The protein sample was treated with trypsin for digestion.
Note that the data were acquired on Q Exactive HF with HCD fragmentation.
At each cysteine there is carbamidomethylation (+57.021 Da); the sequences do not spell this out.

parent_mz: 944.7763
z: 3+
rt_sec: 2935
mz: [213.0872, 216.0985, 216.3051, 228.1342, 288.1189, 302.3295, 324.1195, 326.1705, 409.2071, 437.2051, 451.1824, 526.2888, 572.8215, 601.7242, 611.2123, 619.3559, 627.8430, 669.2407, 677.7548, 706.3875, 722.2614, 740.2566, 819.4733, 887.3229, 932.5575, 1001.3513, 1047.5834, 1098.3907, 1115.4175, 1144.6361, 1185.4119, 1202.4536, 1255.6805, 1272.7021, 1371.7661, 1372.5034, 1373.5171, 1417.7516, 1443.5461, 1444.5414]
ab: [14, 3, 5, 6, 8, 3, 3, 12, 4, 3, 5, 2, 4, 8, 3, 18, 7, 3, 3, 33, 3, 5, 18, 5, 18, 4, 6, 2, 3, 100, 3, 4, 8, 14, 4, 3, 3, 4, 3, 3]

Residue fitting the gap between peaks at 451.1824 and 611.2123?
Difference 160.0299, in line with cysteine (C) with carbamidomethylation (residue mass 160.0306).

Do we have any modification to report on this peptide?
None to report.

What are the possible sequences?
1) TGEYCEFNNSSTAVQPDLLSPYLAR (confidence 0.99)

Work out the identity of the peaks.
y5 619.3559 | y6 706.3875 | y7 819.4733 | y8 932.5575 | y9 1047.5834 | y10 1144.6361 | y10^2 572.8215 | y11 1272.7021 | y12 1371.7661 | b3 288.1189 | b4 451.1824 | b5 611.2123 | b6 740.2566 | b7 887.3229 | b9 1115.4175 | y11-H2O^2 627.8430 | b9-NH3 1098.3907 | b10-NH3 1185.4119 | b12-H2O 1372.5034 | b13-H2O 1443.5461 | b13-NH3 1444.5414 | int. PD 213.0872 | int. VQ 228.1342 | int. PDL 326.1705 | int. PDLLS 526.2888 | b12-H2O+i 1373.5171

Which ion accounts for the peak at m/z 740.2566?
mz=740.2566; ion=b6; description=the first 6 residues (TGEYCE), charge 1+

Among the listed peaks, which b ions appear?
b3, b4, b5, b6, b7 and b9.

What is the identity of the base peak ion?
The ion observed at m/z 1144.6361 is y10. It represents the last 10 residues (PDLLSPYLAR), charge 1+.

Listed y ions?
y5, y6, y7, y8, y9, y10, y11 and y12.